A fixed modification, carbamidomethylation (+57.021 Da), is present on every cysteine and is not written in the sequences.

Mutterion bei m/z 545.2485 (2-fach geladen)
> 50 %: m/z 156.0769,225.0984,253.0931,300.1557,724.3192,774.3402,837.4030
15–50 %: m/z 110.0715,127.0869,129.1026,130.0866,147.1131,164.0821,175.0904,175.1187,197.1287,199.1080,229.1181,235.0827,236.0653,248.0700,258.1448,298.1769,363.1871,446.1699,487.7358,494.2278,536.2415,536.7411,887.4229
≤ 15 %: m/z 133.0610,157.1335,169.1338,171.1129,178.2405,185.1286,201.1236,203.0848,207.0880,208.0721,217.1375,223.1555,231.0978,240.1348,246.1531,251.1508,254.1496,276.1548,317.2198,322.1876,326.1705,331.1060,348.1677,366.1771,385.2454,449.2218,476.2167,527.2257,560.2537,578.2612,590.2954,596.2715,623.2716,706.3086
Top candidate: N[+0.9840]HITEMSEK
Confidence: 0.99
PTMs: deamidation on N1; Elemental formula: C44H72N12O18S; Calculated mass: 1088.4808 Da; Error: +1.5 ppm; Cleavages seen: 8 of 8; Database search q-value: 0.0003; Precursor neutral mass: 1088.482 Da
Assigned peaks:
ion	m/z
immonium H	110.07
y1-H2O	129.10
y1-NH3	130.09
y1	147.11
int(HI-CO)	223.16
a2	225.10
int(TE)	231.10
b2-H2O	235.08
b2-NH3	236.07
int(HI)	251.15
b2	253.09
y2-H2O	258.14
y2	276.15
b3-H2O	348.17
y3	363.19
b3	366.18
y4-H2O	476.22
y8++	487.74
y4	494.23
precursor-H2O++	536.24
precursor-H2O++ M+1	536.74
b5-H2O	578.26
b5	596.27
y5	623.27
y6-H2O	706.31
y6	724.32
y7	837.40

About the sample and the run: Sample origin: Moorella thermoacetica ATCC 39073. Experimental condition: strain: ATCC 39073. Peptides were produced with trypsin as the protease. Which instrument and fragmentation? Orbitrap Fusion Lumos and HCD.